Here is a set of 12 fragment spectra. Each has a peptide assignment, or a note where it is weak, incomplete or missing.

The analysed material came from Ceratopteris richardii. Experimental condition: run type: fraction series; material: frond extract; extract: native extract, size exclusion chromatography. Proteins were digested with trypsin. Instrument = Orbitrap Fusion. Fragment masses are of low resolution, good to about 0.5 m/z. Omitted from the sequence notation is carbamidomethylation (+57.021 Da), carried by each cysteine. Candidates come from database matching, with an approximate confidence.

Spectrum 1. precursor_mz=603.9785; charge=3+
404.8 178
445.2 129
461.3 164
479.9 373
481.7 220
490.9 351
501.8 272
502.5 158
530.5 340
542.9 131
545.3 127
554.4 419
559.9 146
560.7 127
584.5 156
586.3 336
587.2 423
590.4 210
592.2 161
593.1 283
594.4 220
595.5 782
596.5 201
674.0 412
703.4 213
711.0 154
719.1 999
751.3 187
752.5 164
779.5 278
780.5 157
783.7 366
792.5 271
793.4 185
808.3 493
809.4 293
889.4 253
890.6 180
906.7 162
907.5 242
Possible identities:
  IIAEYIWIGGSGM(+15.99)DIR (prob. 90%)
Modified residues: oxidation on M13; Organism: Ceratopteris richardii
Identified fragments: y8 2+ 404.8 | y9 2+ 461.3 | b8 2+ 501.8 | b9 2+ 530.5 | y10 2+ 554.4 | b6 703.4 | y7 751.3 | y14 2+ 792.5 | y8 808.3 | y8 13C 809.4 | b7 889.4

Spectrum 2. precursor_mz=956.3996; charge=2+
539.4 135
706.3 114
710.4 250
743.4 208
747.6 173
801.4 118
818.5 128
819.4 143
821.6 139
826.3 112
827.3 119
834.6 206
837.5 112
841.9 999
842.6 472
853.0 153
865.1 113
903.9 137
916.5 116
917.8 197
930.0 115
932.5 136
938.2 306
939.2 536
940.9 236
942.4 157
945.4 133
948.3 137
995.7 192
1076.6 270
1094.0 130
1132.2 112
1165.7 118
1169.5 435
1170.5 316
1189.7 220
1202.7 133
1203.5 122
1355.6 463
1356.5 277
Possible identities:
  DNLTLWTSDMQEQSDE (prob. 60%)
  another sequence or form (prob. 40%)
Identified fragments: b5-H2O 539.4 | b6 743.4 | b7-NH3 827.3 | y10 1169.5 | y10 13C 1170.5 | y11 1355.6 | y11 13C 1356.5

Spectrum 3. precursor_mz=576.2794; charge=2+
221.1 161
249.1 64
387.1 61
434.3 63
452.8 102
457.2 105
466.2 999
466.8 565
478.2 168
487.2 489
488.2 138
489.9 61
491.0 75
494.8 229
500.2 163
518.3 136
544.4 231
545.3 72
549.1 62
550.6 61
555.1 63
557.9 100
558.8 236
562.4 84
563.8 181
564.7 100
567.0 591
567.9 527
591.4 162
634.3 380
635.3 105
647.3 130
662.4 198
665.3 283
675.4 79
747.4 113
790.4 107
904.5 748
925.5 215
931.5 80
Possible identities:
  YGPSLM(+15.99)PGGTR (prob. 99%)
Modified residues: oxidation on M6
Identified fragments: b2 221.1 | b4-H2O 387.1 | y9-H2O 2+ 457.2 | y9 2+ 466.2 | y5 487.2 | y5 13C 488.2 | y10 2+ 494.8 | b5-H2O 500.2 | b5 518.3 | precursor-H2O 2+ 567.0 | y6 634.3 | y6 13C 635.3 | b6-H2O 647.3 | b6 665.3 | y7 747.4 | y9 931.5

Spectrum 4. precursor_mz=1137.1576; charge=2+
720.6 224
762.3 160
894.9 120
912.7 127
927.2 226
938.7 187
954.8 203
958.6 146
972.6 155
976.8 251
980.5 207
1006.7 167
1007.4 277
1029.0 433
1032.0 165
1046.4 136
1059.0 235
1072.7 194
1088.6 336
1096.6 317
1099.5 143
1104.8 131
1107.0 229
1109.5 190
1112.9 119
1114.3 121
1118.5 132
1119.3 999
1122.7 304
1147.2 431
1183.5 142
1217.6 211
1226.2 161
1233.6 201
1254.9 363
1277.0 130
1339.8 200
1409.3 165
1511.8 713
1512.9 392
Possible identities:
  LPLDPLIPVIMVGPGTGLAPFR (prob. 55%)
  another sequence or form (prob. 45%)
Identified fragments: b7 762.3 | b9 958.6 | y10 972.6 | y15 1511.8

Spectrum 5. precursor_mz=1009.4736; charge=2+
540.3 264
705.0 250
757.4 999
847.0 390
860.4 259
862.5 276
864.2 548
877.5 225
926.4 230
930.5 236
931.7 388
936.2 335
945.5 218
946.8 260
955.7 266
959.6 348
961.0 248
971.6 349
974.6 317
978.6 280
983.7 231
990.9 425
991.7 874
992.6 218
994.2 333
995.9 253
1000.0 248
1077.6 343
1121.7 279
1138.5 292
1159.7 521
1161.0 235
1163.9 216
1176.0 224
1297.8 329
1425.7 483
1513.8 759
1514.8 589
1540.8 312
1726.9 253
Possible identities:
  YQWDQGYFQQEIEKR (prob. 90%)
Modified residues: none
Identified fragments: y13 2+ 864.2 | y7 930.5 | y8 1077.6 | y10 1297.8 | y11 1425.7 | y12 1540.8 | y13 1726.9

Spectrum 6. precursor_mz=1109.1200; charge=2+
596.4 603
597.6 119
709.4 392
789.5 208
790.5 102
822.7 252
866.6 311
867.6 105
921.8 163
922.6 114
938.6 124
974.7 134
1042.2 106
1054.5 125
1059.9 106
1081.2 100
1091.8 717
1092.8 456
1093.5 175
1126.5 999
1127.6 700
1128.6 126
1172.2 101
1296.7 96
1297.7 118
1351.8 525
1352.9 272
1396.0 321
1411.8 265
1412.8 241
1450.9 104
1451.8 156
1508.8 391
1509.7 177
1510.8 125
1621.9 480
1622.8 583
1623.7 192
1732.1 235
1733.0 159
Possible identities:
  DQLEPALVGMELVIIPAGVPR (prob. 90%)
Modified residues: none; Organism: Ceratopteris richardii
Identified fragments: y6 596.4 | y6 13C 597.6 | y7 709.4 | y8 822.7 | b8 866.6 | b8 13C 867.6 | y9 921.8 | y9 13C 922.6 | b10 1054.5 | b12 1296.7 | y13 1351.8 | y13 13C 1352.9 | b13 1396.0 | y14 1450.9 | b14 1508.8 | b14 13C 1509.7 | b15 1621.9 | b15 13C 1622.8 | y17 1732.1 | y17 13C 1733.0

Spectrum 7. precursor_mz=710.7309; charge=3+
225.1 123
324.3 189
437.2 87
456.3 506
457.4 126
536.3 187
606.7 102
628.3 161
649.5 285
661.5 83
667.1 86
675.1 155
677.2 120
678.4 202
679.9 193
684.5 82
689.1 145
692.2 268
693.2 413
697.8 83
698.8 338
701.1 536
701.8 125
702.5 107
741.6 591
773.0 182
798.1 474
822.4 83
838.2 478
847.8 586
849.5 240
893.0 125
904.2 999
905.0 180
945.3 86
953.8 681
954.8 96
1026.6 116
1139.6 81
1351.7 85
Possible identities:
  SHVIVIGATNRPNSIDPALR (prob. 90%)
Modified residues: none; Organism: Ceratopteris richardii
Identified fragments: b2 225.1 | b3 324.3 | b4 437.2 | y4 456.3 | y4 13C 457.4 | b5 536.3 | b6 649.5 | y12 2+ 677.2 | a7 678.4 | y6 684.5 | y14 2+ 741.6 | y15 2+ 798.1 | b16 2+ 838.2 | y16 2+ 847.8 | y17 2+ 904.2 | y18 2+ 953.8

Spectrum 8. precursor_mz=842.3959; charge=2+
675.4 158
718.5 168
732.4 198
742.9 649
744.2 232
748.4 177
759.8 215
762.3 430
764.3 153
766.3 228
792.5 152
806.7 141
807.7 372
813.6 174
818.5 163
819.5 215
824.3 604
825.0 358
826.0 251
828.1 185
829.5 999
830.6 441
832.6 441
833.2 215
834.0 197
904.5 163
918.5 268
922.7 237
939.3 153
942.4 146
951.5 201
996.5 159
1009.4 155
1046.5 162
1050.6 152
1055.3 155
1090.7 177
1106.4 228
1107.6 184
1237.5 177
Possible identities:
  GLLYMGMGVSGGEEGAR (prob. 90%)
Modified residues: none
Identified fragments: y7 675.4 | b7-H2O or y15-H2O 2+ 748.4 | y8 762.3 | b7 766.3 | precursor-H2O 2+ 833.2 | b9-H2O 904.5 | y10 918.5 | b10 1009.4 | y12 1106.4 | y12 13C 1107.6 | y13 1237.5

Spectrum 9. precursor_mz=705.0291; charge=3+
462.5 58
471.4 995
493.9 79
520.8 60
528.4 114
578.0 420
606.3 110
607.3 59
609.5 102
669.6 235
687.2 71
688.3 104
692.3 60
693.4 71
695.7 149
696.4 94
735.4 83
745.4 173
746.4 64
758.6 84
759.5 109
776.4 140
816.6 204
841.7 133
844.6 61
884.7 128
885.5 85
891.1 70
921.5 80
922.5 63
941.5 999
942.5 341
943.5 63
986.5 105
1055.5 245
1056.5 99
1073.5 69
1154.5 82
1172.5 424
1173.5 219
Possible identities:
  GM(+15.99)GAVDTGAPLSVPVGQNTLGR (prob. 90%)
Modified residues: oxidation on M2
Identified fragments: y9 2+ 471.4 | b11 2+ 493.9 | y10 2+ 520.8 | b12-H2O 2+ 528.4 | b13-H2O 2+ 578.0 | y13 2+ 669.6 | b8-H2O 687.2 | y6 or b8-NH3 688.3 | y7 745.4 | y7 13C 746.4 | b9 776.4 | y17 2+ 841.7 | y8 844.6 | y18 2+ 891.1 | y9 941.5 | y9 13C 942.5 | b11 986.5 | b12-H2O 1055.5 | b12-H2O 13C 1056.5 | b12 1073.5 | b13-H2O 1154.5 | b13 1172.5 | b13 13C 1173.5

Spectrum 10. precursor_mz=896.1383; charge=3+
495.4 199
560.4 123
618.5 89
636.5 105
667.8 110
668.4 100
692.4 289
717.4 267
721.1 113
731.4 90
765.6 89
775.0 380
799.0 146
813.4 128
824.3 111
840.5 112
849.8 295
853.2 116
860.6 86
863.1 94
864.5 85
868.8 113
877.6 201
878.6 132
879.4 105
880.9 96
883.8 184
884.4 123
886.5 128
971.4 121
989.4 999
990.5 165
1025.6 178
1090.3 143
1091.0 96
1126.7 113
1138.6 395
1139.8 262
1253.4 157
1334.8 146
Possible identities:
  VLIDNVEELLPVVYTPTVGEACQK (prob. 90%)
Modified residues: only the fixed ones; Organism: Ceratopteris richardii
Identified fragments: y9 2+ 495.4 | b12 2+ or y12-H2O 2+ 667.8 | y6 692.4 | b13 2+ or y13-H2O 2+ 717.4 | y14 2+ 775.0 | b14 2+ 799.0 | b15-H2O 2+ 840.5 | b15 2+ 849.8 | y9-H2O 971.4 | y9 989.4 | y9 13C 990.5 | b9 1025.6 | y10 1090.3 | b20 2+ 1091.0 | b21 2+ 1126.7 | b10 1138.6 | b10 13C 1139.8 | y11 1253.4 | b12 1334.8

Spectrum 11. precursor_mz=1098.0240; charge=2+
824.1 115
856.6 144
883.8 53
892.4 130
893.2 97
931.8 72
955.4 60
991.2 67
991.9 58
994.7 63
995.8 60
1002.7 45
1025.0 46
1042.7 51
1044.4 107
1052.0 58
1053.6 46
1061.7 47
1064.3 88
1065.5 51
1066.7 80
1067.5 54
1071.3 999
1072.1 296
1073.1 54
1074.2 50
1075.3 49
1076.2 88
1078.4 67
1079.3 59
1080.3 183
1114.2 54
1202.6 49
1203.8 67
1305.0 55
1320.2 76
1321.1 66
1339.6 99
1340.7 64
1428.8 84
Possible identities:
  WFDTNYHYIVPELGPDTK (prob. 60%)
  another sequence or form (prob. 40%)
Identified fragments: y8 856.6 | y9 955.4 | b10 1339.6 | b10 13C 1340.7

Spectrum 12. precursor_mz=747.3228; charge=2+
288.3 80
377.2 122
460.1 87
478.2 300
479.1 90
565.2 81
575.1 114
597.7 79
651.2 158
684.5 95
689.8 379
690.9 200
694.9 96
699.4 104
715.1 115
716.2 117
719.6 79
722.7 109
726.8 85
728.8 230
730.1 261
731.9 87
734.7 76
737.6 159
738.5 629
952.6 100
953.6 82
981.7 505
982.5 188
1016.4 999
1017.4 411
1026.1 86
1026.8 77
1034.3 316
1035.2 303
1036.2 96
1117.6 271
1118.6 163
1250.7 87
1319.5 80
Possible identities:
  NDFTPEEEEEVR (prob. 55%)
  another sequence or form (prob. 45%)
Identified fragments: b3 377.2 | b4-H2O or y7 2+ 460.1 | b4 478.2 | b4 13C 479.1 | b5 575.1 | precursor-H2O 2+ 738.5 | y8 1016.4 | y8 13C 1017.4 | y9 1117.6 | y9 13C 1118.6 | b11 1319.5